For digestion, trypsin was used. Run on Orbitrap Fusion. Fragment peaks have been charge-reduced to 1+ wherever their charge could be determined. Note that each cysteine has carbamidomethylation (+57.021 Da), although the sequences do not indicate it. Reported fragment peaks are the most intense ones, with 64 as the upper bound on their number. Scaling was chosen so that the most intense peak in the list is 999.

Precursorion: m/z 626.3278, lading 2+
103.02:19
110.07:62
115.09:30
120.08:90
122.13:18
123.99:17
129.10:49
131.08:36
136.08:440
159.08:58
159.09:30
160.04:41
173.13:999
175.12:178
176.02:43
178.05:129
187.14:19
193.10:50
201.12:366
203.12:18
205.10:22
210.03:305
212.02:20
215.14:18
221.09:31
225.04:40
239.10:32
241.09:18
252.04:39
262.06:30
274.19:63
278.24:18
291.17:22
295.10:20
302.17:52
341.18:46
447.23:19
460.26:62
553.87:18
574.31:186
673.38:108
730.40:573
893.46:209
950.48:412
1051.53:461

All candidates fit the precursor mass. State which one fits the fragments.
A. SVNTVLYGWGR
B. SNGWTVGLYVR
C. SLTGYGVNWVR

C

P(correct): 99%
What each peak is:
a2	173.13
y6	730.40
y9	1051.53
imm(Y)	136.08
y8	950.48
b2	201.12
y7	893.46
y4	574.31
y1	175.12
y5	673.38
y2	274.19
y3	460.26
internal-TG	159.08
b3	302.17
internal-GY-CO	193.10
b4-H2O	341.18
internal-TG-CO	131.08
internal-GY	221.09
imm(W)	159.09
y7++	447.23
internal-LT-CO	187.14
internal-LT	215.14